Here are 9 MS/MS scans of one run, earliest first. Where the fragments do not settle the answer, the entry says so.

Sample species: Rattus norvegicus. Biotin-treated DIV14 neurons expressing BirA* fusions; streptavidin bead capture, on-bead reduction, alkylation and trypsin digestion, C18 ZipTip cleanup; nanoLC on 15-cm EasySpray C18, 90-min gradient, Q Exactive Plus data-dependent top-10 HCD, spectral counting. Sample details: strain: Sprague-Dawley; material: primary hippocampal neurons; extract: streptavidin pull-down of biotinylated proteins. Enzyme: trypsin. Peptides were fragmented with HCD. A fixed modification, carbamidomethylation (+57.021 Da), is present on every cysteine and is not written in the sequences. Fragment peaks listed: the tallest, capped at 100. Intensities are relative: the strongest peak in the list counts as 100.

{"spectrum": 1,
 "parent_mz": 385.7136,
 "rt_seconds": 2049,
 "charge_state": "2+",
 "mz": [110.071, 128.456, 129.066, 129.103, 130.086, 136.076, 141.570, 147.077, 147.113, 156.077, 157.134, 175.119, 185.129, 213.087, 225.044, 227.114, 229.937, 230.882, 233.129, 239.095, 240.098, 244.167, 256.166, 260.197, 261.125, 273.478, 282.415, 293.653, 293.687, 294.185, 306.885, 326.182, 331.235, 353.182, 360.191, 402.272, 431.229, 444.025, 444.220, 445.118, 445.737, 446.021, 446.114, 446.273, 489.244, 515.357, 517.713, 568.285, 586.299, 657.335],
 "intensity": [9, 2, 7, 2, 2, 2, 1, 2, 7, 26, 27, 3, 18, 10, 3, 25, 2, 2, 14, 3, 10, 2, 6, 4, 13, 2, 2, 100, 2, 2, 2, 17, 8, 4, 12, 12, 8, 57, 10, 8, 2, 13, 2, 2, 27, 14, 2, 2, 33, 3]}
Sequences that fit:
1) IAPYVAH (prob. 0.99)
Specificity: one end was not made by the enzyme
Ion assignments:
156.077	y1+
227.114	y2+
326.182	y3+
489.244	y4+
586.299	y5+
293.653	y5++
657.335	y6+
185.129	b2+
157.134	a2+
233.129	int PY-CO
261.125	int PY
360.191	int PYV
431.229	int APYV
110.071	immonium H
136.076	immonium Y

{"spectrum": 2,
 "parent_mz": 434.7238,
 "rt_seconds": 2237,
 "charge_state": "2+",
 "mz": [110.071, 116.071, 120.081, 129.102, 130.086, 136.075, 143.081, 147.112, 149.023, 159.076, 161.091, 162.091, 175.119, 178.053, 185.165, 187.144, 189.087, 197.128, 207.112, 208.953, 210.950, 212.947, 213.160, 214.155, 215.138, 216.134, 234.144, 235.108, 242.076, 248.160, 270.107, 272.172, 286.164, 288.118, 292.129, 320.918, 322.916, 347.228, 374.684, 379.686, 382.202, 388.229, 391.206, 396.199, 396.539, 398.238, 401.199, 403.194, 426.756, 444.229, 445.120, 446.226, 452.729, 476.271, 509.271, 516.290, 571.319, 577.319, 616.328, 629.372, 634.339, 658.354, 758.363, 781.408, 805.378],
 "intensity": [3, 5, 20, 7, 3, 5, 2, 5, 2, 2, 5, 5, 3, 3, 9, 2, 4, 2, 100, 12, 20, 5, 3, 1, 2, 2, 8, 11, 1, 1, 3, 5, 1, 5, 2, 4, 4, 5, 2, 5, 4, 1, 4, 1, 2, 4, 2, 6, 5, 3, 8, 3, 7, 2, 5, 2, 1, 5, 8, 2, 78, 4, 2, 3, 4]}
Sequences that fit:
1) SFGTELSK (prob. 0.99)
Specificity: one end was not made by the enzyme
Ion assignments:
147.112	y1+
234.144	y2+
347.228	y3+
476.271	y4+
577.319	y5+
634.339	y6+
781.408	y7+
391.206	y7++
235.108	b2+
292.129	b3+
129.102	y1-H2O+
130.086	y1-NH3+
216.134	y2-H2O+
616.328	y6-H2O+
382.202	y7-H2O++
207.112	a2+
159.076	int GT
270.107	int GTE-H2O
288.118	int GTE
401.199	int GTEL
120.081	immonium F

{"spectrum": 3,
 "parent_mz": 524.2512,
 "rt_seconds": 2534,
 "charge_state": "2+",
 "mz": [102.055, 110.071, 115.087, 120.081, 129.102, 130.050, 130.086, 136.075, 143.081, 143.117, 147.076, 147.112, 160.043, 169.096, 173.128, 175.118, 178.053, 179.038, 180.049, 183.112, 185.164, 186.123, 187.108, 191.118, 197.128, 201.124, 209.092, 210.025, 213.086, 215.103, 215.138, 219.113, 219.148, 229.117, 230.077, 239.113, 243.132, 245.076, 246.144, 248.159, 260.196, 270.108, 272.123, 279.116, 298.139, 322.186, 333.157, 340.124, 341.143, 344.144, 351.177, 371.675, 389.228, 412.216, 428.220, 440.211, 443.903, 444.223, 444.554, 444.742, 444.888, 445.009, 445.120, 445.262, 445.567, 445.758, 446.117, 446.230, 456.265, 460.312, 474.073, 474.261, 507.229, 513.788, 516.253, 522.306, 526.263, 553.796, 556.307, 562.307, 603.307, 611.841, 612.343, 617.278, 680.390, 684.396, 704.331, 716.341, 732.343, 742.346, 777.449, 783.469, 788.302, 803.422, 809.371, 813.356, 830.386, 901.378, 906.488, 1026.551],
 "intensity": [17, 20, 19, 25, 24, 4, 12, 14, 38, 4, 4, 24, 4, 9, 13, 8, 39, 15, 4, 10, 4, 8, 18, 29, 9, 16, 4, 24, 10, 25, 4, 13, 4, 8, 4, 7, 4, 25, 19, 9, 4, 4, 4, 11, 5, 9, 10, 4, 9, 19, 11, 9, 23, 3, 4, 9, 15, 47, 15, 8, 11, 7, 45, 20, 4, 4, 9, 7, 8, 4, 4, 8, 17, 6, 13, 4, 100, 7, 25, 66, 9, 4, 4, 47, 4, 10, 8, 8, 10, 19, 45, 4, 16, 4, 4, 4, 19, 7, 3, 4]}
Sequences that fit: unidentified

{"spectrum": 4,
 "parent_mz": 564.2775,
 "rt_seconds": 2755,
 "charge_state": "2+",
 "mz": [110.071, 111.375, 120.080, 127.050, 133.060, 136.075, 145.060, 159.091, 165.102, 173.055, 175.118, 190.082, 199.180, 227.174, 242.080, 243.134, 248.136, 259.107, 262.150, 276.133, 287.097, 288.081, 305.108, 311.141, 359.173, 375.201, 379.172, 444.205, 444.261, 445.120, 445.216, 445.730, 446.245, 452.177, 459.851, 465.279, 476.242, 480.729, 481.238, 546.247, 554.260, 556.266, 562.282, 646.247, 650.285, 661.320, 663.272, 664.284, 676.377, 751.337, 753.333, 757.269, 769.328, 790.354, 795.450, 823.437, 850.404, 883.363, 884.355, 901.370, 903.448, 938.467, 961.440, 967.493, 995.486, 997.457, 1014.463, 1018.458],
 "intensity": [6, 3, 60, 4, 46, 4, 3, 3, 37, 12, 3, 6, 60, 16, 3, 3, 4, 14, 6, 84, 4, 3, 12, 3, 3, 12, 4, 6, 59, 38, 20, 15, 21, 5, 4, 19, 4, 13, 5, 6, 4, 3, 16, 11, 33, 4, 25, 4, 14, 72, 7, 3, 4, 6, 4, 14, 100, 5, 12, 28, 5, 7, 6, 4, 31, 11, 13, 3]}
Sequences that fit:
1) FQVTGAMESR isolated at M+2 (prob. 0.95)
Ion assignments:
175.118	y1+
262.150	y2+
650.285	y6+
751.337	y7+
850.404	y8+
276.133	b2+
375.201	b3+
961.440	y9-NH3+
480.729	y9-H2O++
259.107	b2-NH3+
248.136	a2+
554.260	p-H2O++
120.080	immonium F

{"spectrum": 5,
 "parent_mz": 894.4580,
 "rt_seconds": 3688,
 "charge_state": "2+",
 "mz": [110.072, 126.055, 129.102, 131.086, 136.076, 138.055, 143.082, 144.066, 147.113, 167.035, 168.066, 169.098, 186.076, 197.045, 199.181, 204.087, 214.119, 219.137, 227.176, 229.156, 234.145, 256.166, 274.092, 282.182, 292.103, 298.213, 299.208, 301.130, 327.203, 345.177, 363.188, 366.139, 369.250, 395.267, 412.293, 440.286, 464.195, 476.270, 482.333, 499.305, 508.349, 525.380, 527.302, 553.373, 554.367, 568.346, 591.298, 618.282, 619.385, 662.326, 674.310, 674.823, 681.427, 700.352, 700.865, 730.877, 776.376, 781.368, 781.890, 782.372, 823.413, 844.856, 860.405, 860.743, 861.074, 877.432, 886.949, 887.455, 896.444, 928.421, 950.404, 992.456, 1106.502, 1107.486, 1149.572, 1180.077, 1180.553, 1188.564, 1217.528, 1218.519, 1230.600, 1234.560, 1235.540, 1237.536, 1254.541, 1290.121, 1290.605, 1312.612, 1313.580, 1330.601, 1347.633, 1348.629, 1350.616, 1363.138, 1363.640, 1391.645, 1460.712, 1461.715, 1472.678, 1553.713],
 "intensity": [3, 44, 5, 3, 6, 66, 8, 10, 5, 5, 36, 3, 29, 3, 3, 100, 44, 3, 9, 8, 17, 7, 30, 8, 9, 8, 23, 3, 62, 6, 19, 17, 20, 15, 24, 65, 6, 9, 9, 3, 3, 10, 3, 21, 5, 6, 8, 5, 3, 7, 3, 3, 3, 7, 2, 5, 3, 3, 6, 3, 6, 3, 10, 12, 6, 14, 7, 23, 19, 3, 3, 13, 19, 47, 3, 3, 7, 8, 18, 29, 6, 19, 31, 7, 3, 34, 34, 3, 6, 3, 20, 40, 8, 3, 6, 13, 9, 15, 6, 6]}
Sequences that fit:
1) AAALLLQN(+0.98)DTNADIESK (prob. 0.99)
Ion assignments:
147.113	y1+
234.145	y2+
363.188	y3+
476.270	y4+
591.298	y5+
662.326	y6+
776.376	y7+
877.432	y8+
992.456	y9+
1107.486	y10+
1235.540	y11+
618.282	y11++
1348.629	y12+
674.823	y12++
1461.715	y13+
823.413	y15++
143.082	b2+
214.119	b3+
327.203	b4+
440.286	b5+
553.373	b6+
681.427	b7+
1312.612	b13+
129.102	y1-H2O+
345.177	y3-H2O+
860.405	y8-NH3+
1217.528	y11-H2O+
1218.519	y11-NH3+
1330.601	y12-H2O+
299.208	a4+
412.293	a5+
525.380	a6+
256.166	int AAL
298.213	int ALL
369.250	int AALL

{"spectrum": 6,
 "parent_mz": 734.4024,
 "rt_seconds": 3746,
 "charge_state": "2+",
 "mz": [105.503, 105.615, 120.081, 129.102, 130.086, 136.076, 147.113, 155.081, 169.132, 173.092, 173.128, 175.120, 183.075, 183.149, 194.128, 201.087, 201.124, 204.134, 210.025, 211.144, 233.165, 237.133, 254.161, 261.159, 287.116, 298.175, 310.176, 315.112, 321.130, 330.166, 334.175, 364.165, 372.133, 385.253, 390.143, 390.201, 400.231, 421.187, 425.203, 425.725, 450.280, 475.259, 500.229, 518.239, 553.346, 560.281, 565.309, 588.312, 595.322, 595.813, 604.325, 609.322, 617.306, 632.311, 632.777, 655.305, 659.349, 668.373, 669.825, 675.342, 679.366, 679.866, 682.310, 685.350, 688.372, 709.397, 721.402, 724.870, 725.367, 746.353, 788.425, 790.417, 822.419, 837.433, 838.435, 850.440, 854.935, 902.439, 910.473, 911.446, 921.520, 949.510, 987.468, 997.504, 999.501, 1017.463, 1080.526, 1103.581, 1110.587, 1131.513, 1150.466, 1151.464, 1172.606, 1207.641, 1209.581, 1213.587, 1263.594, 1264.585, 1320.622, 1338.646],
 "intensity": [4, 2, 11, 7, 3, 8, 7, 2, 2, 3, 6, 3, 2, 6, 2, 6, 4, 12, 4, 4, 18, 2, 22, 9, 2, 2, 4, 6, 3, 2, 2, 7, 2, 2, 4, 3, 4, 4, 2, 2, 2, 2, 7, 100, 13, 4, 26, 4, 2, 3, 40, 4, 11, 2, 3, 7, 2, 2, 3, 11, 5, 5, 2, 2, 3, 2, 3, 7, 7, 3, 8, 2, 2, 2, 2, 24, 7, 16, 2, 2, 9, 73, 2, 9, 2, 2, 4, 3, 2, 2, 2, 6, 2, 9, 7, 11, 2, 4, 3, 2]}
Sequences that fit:
1) FLPLSNQDPAPIR (prob. 0.99)
Specificity: one end was not made by the enzyme
Ion assignments:
175.120	y1+
385.253	y3+
553.346	y5+
668.373	y6+
910.473	y8+
997.504	y9+
1110.587	y10+
1207.641	y11+
604.325	y11++
261.159	b2+
390.201	y7-NH3++
595.322	y11-H2O++
595.813	y11-NH3++
233.165	a2+
120.081	immonium F

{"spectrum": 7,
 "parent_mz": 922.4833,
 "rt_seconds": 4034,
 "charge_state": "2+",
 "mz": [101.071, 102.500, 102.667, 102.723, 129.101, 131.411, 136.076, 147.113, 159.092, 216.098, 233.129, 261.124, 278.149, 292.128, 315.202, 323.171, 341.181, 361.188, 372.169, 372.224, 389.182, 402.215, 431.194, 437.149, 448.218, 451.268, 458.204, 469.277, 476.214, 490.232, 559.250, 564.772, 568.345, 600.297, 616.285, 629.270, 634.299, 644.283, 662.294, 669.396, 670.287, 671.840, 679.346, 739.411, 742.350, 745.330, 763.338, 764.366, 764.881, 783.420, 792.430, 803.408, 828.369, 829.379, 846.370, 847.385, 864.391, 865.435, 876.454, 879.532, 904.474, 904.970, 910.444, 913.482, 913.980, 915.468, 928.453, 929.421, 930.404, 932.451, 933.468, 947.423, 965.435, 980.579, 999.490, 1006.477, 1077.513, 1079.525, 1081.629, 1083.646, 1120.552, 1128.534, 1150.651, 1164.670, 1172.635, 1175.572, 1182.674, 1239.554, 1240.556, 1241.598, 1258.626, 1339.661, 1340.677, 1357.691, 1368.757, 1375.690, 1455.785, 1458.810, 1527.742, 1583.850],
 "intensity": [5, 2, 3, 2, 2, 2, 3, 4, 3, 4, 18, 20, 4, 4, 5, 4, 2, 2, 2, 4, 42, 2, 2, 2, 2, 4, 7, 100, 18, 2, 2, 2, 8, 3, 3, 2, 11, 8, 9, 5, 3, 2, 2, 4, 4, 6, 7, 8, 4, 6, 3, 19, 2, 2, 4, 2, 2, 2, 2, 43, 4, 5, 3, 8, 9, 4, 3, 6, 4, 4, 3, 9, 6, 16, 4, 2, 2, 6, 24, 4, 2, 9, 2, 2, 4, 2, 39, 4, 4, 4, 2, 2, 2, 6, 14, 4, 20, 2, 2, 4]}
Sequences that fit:
1) PYQSWTTTPITVPGPAK (prob. 0.50)
2) PYQSWTTTPLTVPGPAK (prob. 0.50)
Leucine and isoleucine cannot be told apart here.
Ion assignments (best match):
147.113	y1+
315.202	y3+
372.224	y4+
469.277	y5+
568.345	y6+
669.396	y7+
879.532	y9+
980.579	y10+
1081.629	y11+
1182.674	y12+
1368.757	y13+
1455.785	y14+
1583.850	y15+
792.430	y15++
261.124	b2+
389.182	b3+
476.214	b4+
662.294	b5+
763.338	b6+
864.391	b7+
965.435	b8+
1175.572	b10+
1375.690	b12+
129.101	y1-H2O+
1164.670	y12-H2O+
783.420	y15-H2O++
458.204	b4-H2O+
644.283	b5-H2O+
745.330	b6-H2O+
947.423	b8-H2O+
1357.691	b12-H2O+
233.129	a2+
361.188	a3+
448.218	a4+
634.299	a5+
913.482	p-H2O++
216.098	int QS
292.128	int YQ
323.171	int PGPA
490.232	int WTTT
101.071	immonium Q
136.076	immonium Y
159.092	immonium W
913.980	p-H2O++ isotope

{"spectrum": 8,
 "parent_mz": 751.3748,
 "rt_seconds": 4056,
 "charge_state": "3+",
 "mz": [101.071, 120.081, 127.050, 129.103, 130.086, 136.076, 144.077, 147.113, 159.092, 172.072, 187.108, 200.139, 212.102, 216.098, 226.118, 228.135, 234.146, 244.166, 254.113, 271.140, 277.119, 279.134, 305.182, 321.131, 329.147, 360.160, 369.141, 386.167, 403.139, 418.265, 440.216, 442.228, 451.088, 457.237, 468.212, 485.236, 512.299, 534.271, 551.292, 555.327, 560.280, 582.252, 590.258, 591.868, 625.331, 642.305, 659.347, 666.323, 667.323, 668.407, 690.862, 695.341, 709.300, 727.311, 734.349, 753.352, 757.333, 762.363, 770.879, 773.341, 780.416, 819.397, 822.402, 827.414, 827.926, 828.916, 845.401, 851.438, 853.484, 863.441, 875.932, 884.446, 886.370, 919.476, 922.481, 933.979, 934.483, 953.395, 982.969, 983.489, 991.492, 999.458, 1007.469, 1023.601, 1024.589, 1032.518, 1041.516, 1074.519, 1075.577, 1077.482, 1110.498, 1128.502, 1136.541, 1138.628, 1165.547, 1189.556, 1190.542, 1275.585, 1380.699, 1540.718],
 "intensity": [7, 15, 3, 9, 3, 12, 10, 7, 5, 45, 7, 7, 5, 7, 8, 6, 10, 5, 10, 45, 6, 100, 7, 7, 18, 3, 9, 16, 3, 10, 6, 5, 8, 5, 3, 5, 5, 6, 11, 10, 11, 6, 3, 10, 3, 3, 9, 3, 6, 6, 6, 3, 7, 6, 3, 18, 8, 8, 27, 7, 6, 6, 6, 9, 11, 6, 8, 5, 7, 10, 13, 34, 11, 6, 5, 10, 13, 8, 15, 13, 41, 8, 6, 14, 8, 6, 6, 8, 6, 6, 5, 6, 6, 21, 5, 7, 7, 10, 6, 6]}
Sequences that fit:
1) NGVDVNICNQN(+0.98)GLNALHLASK (prob. 0.98)
Ion assignments:
147.113	y1+
234.146	y2+
305.182	y3+
418.265	y4+
555.327	y5+
668.407	y6+
853.484	y8+
1023.601	y10+
512.299	y10++
1138.628	y11+
690.862	y13++
770.879	y14++
827.414	y15++
884.446	y16++
933.979	y17++
991.492	y18++
172.072	b2+
271.140	b3+
386.167	b4+
485.236	b5+
129.103	y1-H2O+
130.086	y1-NH3+
625.331	y12-NH3++
762.363	y14-NH3++
875.932	y16-NH3++
982.969	y18-NH3++
1032.518	y19-NH3++
254.113	b3-NH3+
369.141	b4-NH3+
468.212	b5-NH3+
582.252	b6-NH3+
695.341	b7-NH3+
144.077	a2+
200.139	int NI-CO
228.135	int NI
329.147	int DVN
403.139	int CNQ
442.228	int DVNI
101.071	immonium Q
934.483	y17++ isotope

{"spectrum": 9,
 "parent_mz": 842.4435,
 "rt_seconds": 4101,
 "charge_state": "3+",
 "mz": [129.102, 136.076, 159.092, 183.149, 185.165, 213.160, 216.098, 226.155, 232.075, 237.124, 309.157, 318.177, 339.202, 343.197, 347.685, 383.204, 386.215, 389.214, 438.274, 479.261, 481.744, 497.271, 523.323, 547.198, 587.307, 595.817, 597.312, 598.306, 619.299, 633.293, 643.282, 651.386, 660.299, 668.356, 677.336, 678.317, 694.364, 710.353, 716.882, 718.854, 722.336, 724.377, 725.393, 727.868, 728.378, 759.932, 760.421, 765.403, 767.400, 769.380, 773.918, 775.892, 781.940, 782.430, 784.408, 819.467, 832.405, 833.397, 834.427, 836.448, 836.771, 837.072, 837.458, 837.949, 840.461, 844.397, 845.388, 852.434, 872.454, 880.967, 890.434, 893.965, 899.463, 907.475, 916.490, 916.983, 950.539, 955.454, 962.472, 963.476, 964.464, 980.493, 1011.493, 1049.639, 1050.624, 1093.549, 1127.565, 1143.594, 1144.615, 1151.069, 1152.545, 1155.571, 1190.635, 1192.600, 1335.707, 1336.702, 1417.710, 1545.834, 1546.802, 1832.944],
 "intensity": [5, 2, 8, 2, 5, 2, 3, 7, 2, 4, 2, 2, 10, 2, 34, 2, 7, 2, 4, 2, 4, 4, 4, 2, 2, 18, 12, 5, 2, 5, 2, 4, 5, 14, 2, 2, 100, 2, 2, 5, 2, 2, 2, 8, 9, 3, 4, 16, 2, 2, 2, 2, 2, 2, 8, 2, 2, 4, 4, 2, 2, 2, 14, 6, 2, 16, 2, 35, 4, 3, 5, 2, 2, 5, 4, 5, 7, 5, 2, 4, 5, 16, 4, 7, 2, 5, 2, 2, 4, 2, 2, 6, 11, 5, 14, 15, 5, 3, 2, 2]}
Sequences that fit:
1) PKPTVQWLVNGDPLQSAPPNPNR (prob. 0.99)
Specificity: one end was not made by the enzyme
Ion assignments:
386.215	y3+
597.312	y5+
694.364	y6+
347.685	y6++
765.403	y7+
383.204	y7++
852.434	y8+
980.493	y9+
1190.635	y11+
595.817	y11++
767.400	y21+++
226.155	b2+
523.323	b5+
651.386	b6+
837.458	b7+
950.539	b8+
1335.707	b12+
668.356	b12++
716.882	b13++
1545.834	b14+
880.967	b16++
916.490	b17++
677.336	y6-NH3+
834.427	y8-H2O+
962.472	y9-H2O+
963.476	y9-NH3+
481.744	y9-H2O++
587.307	y11-NH3++
1093.549	y20-NH3++
872.454	b16-NH3++
907.475	b17-H2O++
836.448	p-H2O+++
836.771	p-NH3+++
185.165	int LV-CO
213.160	int LV
216.098	int QS
309.157	int PPN
339.202	int PLQ
497.271	int PLQSA
159.092	immonium W
1336.702	b12+ isotope